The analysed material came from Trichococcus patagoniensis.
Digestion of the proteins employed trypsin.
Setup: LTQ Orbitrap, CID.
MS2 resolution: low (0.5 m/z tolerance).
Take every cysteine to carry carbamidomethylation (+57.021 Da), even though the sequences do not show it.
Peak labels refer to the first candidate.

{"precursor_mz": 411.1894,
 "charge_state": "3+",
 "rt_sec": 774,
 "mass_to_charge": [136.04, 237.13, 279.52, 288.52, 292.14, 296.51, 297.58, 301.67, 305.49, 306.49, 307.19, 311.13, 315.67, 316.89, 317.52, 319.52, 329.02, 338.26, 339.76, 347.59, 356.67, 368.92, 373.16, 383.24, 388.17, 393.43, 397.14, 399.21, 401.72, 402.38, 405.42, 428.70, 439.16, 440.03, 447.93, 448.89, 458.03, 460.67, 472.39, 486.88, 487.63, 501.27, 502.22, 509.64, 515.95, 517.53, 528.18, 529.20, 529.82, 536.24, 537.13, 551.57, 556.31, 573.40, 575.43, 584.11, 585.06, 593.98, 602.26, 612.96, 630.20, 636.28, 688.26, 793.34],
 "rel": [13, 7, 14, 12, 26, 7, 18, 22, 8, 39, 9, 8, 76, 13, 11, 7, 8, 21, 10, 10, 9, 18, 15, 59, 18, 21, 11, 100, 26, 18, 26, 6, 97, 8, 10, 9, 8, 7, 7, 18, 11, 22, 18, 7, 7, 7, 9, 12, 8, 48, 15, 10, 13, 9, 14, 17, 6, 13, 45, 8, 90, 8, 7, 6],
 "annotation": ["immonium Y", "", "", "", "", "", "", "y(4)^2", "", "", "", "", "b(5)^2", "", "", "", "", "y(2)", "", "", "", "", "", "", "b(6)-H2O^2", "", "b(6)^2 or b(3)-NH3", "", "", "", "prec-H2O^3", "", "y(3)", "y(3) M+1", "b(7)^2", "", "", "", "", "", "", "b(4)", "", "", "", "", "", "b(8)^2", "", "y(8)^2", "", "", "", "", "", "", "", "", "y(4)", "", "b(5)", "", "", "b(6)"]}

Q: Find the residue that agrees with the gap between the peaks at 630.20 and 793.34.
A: Gap 163.14: tyrosine (Y), residue mass 163.06.

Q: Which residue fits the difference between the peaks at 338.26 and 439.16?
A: The gap amounts to 100.90; the matching residue is threonine (T) at residue mass 101.05.

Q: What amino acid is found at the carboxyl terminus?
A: It is arginine (R).

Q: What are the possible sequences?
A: CRPSEYTYR
Confidence: 99%
Close rivals: -

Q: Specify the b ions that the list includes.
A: b4, b5, b6, b7 and b8.

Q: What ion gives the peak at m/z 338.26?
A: m/z 338.26 corresponds to y(2), i.e. the last 2 residues (YR), charge 1+.